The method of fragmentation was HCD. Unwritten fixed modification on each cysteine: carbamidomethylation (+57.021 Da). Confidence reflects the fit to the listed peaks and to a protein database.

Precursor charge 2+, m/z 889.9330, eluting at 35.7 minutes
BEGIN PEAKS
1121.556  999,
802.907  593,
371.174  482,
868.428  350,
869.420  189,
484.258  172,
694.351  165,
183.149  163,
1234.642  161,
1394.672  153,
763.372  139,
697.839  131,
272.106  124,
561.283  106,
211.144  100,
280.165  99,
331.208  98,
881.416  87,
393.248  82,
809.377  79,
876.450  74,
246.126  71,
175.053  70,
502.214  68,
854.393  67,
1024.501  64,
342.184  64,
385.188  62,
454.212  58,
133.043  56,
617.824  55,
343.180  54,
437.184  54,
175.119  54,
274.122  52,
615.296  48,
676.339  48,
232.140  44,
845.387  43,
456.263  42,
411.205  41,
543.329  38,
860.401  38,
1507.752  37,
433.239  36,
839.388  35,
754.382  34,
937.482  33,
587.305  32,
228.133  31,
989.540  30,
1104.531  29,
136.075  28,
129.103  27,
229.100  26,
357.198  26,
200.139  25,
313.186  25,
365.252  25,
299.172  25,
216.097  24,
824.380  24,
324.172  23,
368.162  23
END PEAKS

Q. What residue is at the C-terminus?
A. That is arginine (R).

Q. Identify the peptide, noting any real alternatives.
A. [+43.0058]-MPICLPSKDYAEVGR [0.99]

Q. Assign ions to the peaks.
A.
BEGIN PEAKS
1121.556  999 y10,
802.907  593 y14^2+,
371.174  482 int PIC,
868.428  350 ?,
869.420  189 ?,
484.258  172 int PICL,
694.351  165 y6,
183.149  163 int PI-CO,
1234.642  161 y11,
1394.672  153 y12,
763.372  139 ?,
697.839  131 y12^2+,
272.106  124 b2,
561.283  106 y10^2+,
211.144  100 int PI,
280.165  99 ?,
331.208  98 y3,
881.416  87 precursor-NH3^2+,
393.248  82 ?,
809.377  79 y7,
876.450  74 ?,
246.126  71 int IC-CO,
175.053  70 b1,
502.214  68 ?,
854.393  67 ?,
1024.501  64 y9,
342.184  64 ?,
385.188  62 b3,
454.212  58 ?,
133.043  56 Imm-C(cam),
617.824  55 y11^2+,
343.180  54 ?,
437.184  54 ?,
175.119  54 y1,
274.122  52 int IC,
615.296  48 ?,
676.339  48 y6-H2O,
232.140  44 y2,
845.387  43 ?,
456.263  42 ?,
411.205  41 ?,
543.329  38 ?,
860.401  38 ?,
1507.752  37 y13,
433.239  36 ?,
839.388  35 ?,
754.382  34 y13^2+,
937.482  33 ?,
587.305  32 ?,
228.133  31 ?,
989.540  30 ?,
1104.531  29 y10-NH3,
136.075  28 Imm-Y,
129.103  27 ?,
229.100  26 ?,
357.198  26 a3,
200.139  25 ?,
313.186  25 int PSK,
365.252  25 ?,
299.172  25 ?,
216.097  24 ?,
824.380  24 b7-H2O,
324.172  23 ?,
368.162  23 ?
END PEAKS

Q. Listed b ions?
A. b1, b2 and b3.

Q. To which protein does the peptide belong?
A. Haptoglobin (HP, P00738), residues 263 to 277.

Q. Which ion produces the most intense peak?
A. For m/z 1121.556, the assignment is y10: the last 10 residues (PSKDYAEVGR), charge 1+.